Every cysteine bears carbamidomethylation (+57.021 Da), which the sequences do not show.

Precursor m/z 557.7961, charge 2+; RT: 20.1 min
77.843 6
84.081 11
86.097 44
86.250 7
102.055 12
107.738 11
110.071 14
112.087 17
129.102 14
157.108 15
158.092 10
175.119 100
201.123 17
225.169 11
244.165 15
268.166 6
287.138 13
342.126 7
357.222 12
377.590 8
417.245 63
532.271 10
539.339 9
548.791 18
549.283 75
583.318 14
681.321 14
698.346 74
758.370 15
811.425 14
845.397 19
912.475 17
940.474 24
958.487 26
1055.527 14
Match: RLSPEDIER [99%]
PTMs: none
Matched intensity: 82%
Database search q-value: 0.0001
Protein match: mitochondrial processing peptidase (ASPBRDRAFT_52481, A0A1L9URW4)
Location: 737-745
Observed mass: 1113.578 Da
Stretches of unproven order: P4-E5
Fragment matches:
m/z 175.119: y1+
m/z 549.283: precursor-NH3++
m/z 698.346: b6+
m/z 417.245: y3+
m/z 86.097: imm(L/I)
m/z 958.487: y8+
m/z 940.474: b8+
m/z 845.397: y7+
m/z 548.791: precursor-H2O++
m/z 912.475: a8+
m/z 201.123: LS internal
m/z 112.087: imm(R-NH3)
m/z 758.370: y6+
m/z 157.108: y1-H2O+
m/z 811.425: b7+
m/z 681.321: b6-NH3+
m/z 583.318: b5+
m/z 287.138: y2-NH3+
m/z 357.222: b3+
m/z 102.055: imm(E)
m/z 532.271: y4+
m/z 158.092: y1-NH3+

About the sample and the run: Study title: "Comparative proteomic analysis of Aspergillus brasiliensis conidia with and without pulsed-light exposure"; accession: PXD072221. Organism of origin: Aspergillus brasiliensis CBS 101740. Conditions of this sample: strain: CBS 101740; material: conidia; treatment: pulsed light; dose: 1.24 J/cm2. The digesting enzyme was trypsin. Recorded on Q Exactive HF.